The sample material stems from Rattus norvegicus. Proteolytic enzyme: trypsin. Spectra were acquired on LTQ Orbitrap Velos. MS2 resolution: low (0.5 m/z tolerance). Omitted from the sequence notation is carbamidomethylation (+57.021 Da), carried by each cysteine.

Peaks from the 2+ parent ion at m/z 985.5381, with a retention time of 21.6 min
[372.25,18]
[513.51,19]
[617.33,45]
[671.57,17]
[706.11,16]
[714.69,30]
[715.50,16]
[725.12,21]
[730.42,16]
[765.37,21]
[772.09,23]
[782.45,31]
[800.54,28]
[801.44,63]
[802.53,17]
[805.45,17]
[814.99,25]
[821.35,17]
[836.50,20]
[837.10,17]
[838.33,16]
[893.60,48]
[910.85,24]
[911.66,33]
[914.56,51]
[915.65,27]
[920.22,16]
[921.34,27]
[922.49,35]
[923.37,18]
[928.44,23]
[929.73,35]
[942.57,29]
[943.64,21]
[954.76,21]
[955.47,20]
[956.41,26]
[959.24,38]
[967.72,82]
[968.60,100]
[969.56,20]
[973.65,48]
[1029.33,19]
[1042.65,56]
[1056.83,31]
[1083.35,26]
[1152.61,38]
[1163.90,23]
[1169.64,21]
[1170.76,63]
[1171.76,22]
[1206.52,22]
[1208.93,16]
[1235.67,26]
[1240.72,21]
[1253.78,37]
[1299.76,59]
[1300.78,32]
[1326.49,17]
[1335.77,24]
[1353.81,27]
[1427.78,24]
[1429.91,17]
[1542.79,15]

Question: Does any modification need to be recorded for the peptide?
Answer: No, nothing to report.

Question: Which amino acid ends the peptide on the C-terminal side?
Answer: Arginine, i.e. R.

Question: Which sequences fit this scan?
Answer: LANEDKEQKLALLEEAR
Probability correct: 99%

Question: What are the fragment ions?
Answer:
* 617.33 = y5
* 714.69 = y12²⁺
* 730.42 = y6
* 772.09 = y13²⁺
* 782.45 = b7-H2O
* 800.54 = b7
* 801.44 = y7
* 802.53 = y7 iso1
* 836.50 = y14²⁺
* 893.60 = y15²⁺
* 914.56 = y8
* 915.65 = y8 iso1
* 928.44 = b8
* 1042.65 = y9
* 1152.61 = b10-NH3
* 1169.64 = b10
* 1170.76 = y10
* 1171.76 = y10 iso1
* 1240.72 = b11
* 1299.76 = y11
* 1300.78 = y11 iso1
* 1335.77 = b12-H2O
* 1353.81 = b12
* 1427.78 = y12
* 1542.79 = y13

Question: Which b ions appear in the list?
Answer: b7, b8, b10, b11 and b12.

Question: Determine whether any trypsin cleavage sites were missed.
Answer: Yes: after K6 and K9 (2 in all).